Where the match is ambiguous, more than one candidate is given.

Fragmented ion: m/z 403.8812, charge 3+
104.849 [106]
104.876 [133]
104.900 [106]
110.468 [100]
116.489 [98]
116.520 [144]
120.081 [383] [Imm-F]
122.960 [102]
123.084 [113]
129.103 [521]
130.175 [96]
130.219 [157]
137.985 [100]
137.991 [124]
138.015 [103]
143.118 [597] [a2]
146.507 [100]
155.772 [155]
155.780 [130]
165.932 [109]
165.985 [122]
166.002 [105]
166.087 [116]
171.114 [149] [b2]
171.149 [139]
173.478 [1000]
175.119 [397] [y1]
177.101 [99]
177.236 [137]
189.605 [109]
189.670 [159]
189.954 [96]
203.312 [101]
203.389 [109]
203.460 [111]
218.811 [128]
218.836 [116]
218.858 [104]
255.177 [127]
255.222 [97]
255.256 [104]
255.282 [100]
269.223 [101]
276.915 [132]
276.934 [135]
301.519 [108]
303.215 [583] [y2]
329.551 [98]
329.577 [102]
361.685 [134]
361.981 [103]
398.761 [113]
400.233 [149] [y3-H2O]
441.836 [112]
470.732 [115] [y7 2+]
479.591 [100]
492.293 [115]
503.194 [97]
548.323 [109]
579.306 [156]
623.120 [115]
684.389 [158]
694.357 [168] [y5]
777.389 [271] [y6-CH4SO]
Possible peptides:
1. VAVVM(+15.99)FEDKR (95%)
Formula: C53H88N14O16S | Mass error: -0.5 ppm | Bond coverage: 5 of 9 | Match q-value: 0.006 | Species: Nitratidesulfovibrio vulgaris | Neutral mass: 1208.622 Da

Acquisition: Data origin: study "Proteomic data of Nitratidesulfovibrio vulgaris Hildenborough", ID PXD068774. Organism: Nitratidesulfovibrio vulgaris str. Hildenborough. Digestion was done with trypsin. MS2 spectra: HCD, acquired on Orbitrap Fusion.